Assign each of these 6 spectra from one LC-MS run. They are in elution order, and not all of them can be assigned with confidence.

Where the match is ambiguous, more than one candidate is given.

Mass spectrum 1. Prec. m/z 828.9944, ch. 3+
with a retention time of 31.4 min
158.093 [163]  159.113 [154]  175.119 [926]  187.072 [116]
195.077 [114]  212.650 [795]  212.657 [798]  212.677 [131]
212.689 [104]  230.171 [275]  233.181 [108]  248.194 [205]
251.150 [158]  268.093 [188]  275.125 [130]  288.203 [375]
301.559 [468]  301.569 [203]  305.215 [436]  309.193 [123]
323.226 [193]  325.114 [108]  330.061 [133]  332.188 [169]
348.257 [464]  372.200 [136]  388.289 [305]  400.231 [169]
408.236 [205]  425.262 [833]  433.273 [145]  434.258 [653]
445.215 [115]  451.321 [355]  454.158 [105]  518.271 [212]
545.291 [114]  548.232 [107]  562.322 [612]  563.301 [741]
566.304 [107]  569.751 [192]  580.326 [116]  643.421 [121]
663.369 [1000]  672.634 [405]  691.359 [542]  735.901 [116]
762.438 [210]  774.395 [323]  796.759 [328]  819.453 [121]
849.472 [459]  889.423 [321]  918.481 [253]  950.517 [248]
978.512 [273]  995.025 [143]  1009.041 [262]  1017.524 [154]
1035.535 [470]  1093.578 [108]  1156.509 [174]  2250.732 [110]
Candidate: (tmtpro)-EEQT(ph)DT(ph)S(ph)DGESVTHHIR
Estimated confidence: 0.98
Modifications: a TMTpro tag on the N-terminus, phosphorylation on T4, phosphorylation on T6 and phosphorylation on S7
Peak assignments: y1 (175.119) | y2 (288.203) | y3 (425.262) | y4 (562.322) | y5 (663.369) | y5++ (332.188) | y6 (762.438) | y7 (849.472) | y8 (978.512) | y9 (1035.535) | y9++ (518.271) | b1 (434.258) | b2 (563.301) | b3 (691.359) | y1-NH3 (158.093) | y3-NH3 (408.236) | y9-H2O (1017.524) | b2-H2O (545.291) | b4-H3PO4 (774.395) | b5-H3PO4 (889.423) | internal GE (187.072) | internal HI (251.150) | internal HH (275.125) | intact tag (305.215)

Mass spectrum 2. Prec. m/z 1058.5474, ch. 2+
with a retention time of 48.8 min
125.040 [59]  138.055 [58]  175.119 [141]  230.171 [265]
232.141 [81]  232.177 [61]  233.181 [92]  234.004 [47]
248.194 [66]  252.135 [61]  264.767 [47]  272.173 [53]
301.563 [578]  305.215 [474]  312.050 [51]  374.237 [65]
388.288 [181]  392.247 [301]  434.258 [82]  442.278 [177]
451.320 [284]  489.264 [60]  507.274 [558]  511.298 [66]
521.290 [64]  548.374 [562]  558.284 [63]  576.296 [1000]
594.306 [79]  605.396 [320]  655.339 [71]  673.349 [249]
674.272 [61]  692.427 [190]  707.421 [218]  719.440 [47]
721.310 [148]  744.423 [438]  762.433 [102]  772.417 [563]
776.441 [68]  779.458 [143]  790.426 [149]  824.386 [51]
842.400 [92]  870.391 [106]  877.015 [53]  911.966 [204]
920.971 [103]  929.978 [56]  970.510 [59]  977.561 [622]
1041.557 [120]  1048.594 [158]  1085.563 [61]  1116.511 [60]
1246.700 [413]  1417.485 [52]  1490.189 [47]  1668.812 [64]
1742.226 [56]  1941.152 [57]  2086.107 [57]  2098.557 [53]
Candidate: (tmtpro)-SDS(ph)PVPTAPTSSGPK(tmtpro)
Estimated confidence: 0.99
Modifications: a TMTpro tag on the N-terminus, phosphorylation on S3 and a TMTpro tag on K15
Peak assignments: y1 (451.320) | y2 (548.374) | y3 (605.396) | y4 (692.427) | y5 (779.458) | y7 (977.561) | y8 (1048.594) | y10 (1246.700) | b1 (392.247) | b2 (507.274) | b3 (674.272) | b5 (870.391) | y5-NH3 (762.433) | b2-H2O (489.264) | b3-H3PO4 (576.296) | b4-H3PO4 (673.349) | b5-H3PO4 (772.417) | b7-H3PO4 (970.510) | b8-H3PO4 (1041.557) | a5 (842.400) | intact tag (305.215)

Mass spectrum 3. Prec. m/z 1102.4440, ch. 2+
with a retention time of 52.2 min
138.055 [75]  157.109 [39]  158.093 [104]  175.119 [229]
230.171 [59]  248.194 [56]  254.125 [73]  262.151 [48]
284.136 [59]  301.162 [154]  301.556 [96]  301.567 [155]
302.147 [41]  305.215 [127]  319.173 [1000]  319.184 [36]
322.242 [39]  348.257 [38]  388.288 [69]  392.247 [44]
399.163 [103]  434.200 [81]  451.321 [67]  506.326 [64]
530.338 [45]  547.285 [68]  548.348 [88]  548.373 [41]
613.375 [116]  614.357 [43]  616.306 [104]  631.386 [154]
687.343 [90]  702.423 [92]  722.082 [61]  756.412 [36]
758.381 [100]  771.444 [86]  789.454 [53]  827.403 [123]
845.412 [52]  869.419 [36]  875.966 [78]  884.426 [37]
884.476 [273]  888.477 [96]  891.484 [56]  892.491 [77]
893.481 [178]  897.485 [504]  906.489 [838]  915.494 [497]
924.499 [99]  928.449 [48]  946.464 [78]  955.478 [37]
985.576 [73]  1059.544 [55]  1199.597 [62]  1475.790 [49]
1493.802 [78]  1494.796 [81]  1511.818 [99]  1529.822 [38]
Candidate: (tmtpro)-SRT(ph)AS(ph)LT(ph)SAAS(ph)IDGSR
Estimated confidence: 0.65
Runners-up: (tmtpro)-SRT(ph)ASLT(ph)S(ph)AAS(ph)IDGSR [0.20]; (tmtpro)-SRT(ph)AS(ph)LTS(ph)AAS(ph)IDGSR [0.05]
Peak assignments under the best match: y1 (175.119) | y2 (262.151) | y3 (319.173) | y4 (434.200) | y5 (547.285) | b1 (392.247) | b2 (548.348) | y1-H2O (157.109) | y1-NH3 (158.093) | y3-H2O (301.162) | y3-NH3 (302.147) | y6-H3PO4 (616.306) | y7-H3PO4 (687.343) | y8-H3PO4 (758.381) | y9-H3PO4 (845.412) | b2-H2O (530.338) | b3-H3PO4 (631.386) | b4-H3PO4 (702.423) | b5-H3PO4 (869.419) | intact tag (305.215)

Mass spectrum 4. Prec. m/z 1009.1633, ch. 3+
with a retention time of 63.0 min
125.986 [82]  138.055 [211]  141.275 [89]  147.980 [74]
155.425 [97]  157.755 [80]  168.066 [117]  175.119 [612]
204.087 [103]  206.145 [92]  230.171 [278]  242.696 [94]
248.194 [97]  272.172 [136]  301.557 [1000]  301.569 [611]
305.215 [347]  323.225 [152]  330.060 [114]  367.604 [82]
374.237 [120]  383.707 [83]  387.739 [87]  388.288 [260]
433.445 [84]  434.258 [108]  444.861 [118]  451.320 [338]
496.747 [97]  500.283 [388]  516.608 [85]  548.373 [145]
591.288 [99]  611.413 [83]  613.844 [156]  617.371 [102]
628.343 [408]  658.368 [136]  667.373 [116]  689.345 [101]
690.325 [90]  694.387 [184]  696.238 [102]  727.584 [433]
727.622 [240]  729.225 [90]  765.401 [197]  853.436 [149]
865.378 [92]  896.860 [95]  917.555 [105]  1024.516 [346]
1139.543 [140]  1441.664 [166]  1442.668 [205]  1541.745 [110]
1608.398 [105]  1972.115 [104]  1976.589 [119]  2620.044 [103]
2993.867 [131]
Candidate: (tmtpro)-S(ph)RSQTPLSTAAVSSQDTASHGAPLDR at M+1
Estimated confidence: 0.55
Runners-up: (tmtpro)-SRSQT(ph)PLSTAAVSSQDTASHGAPLDR at M+1 [0.20]; (tmtpro)-SRS(ph)QTPLSTAAVSSQDTASHGAPLDR at M+1 [0.15]
Peak assignments under the best match: y1 (175.119) | y4 (500.283) | y6 (628.343) | y7 (765.401) | y10 (1024.516) | y11 (1139.543) | y14 (1441.664) | b3-H3PO4 (617.371) | b10-H3PO4++ (658.368) | intact tag (305.215) | y14 13C (1442.668)

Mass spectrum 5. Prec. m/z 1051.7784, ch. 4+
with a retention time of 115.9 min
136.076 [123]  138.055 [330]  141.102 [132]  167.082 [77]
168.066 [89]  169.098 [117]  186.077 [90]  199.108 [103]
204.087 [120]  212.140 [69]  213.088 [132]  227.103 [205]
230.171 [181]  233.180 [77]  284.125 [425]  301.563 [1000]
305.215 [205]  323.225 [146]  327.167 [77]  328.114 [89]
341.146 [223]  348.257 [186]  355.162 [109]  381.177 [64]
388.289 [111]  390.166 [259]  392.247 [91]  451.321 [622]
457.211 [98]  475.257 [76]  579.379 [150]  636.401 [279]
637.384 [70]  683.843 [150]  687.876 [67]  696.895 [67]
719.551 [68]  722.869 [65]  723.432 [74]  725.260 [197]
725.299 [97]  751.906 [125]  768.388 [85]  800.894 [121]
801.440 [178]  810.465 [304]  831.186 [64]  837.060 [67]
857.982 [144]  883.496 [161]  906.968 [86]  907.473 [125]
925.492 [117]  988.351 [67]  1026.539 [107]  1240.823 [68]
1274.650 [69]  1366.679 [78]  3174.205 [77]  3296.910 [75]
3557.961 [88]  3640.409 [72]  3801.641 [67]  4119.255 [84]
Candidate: (tmtpro)-SLHTAS(ph)PSHGIQVLPEYLPADAPAPDQTDSSGQK(tmtpro) at M+1
Estimated confidence: 0.60
Runners-up: (tmtpro)-SLHT(ph)ASPSHGIQVLPEYLPADAPAPDQTDSSGQK(tmtpro) at M+1 [0.25]; (tmtpro)-SLHTASPS(ph)HGIQVLPEYLPADAPAPDQTDSSGQK(tmtpro) at M+1 [0.05]
Peak assignments under the best match: y1 (451.321) | y2 (579.379) | y3 (636.401) | y4 (723.432) | y5 (810.465) | y6 (925.492) | y7 (1026.539) | y10 (1366.679) | y10++ (683.843) | b1 (392.247) | b12++ (800.894) | b14++ (906.968) | y6-H2O (907.473) | b6-H3PO4 (883.496) | b11-H3PO4++ (687.876) | b12-H3PO4++ (751.906) | b13-H3PO4++ (801.440) | b14-H3PO4++ (857.982) | internal PAD (284.125) | internal PDQ (341.146) | internal PADA (355.162) | internal PAPD (381.177) | internal PEY (390.166) | imm. Y (136.076) | intact tag (305.215)

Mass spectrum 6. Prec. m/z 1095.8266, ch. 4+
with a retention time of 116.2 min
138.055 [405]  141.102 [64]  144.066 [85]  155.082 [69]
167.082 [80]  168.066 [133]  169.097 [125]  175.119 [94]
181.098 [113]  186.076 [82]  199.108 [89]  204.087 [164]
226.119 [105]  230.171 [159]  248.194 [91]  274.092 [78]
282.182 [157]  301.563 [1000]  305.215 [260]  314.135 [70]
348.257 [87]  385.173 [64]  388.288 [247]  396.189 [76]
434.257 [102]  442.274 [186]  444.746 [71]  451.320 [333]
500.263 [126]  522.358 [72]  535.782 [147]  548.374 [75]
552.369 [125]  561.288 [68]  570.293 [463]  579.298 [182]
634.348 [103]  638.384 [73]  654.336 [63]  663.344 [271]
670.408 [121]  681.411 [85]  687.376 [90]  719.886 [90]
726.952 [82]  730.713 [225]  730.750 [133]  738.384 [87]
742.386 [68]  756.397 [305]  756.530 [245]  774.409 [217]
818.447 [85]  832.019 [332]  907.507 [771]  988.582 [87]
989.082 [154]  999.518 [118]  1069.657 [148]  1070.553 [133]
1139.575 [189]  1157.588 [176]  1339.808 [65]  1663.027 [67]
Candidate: (tmtpro)-HSGTSPQASPALLTEEGS(ph)PTAPTDPILK(tmtpro)PEETK(tmtpro) at M+1
Estimated confidence: 0.75
Runners-up: (tmtpro)-HSGTSPQASPALLT(ph)EEGSPTAPTDPILK(tmtpro)PEETK(tmtpro) at M+1 [0.10]; (tmtpro)-HSGTSPQASPALLTEEGSPT(ph)APTDPILK(tmtpro)PEETK(tmtpro) at M+1 [0.10]
Peak assignments under the best match: y1 (451.320) | y2 (552.369) | y3 (681.411) | y5 (907.507) | y6 (1339.808) | y6++ (670.408) | y7++ (726.952) | y9 (1663.027) | y9++ (832.019) | y12++ (988.582) | b1 (442.274) | b4 (687.376) | b5 (774.409) | b7 (999.518) | b7++ (500.263) | b8 (1070.553) | b8++ (535.782) | b9 (1157.588) | b9++ (579.298) | b11++ (663.344) | b12++ (719.886) | b5-H2O (756.397) | b9-H2O (1139.575) | b9-H2O++ (570.293) | b11-H2O++ (654.336) | internal PA-CO (141.102) | internal PA (169.097) | internal PT-H2O (181.098) | internal PT (199.108) | internal PQ (226.119) | internal PAL (282.182) | internal PTD (314.135) | internal APTD (385.173) | internal PILK(tmtpro) (756.530) | intact tag (305.215) | y12++ 13C (989.082)

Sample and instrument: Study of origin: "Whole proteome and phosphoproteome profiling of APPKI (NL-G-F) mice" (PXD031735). Taxon: Mus musculus. Sample conditions: material: brain. Protease: trypsin. Run on Q Exactive HF, fragmented with HCD.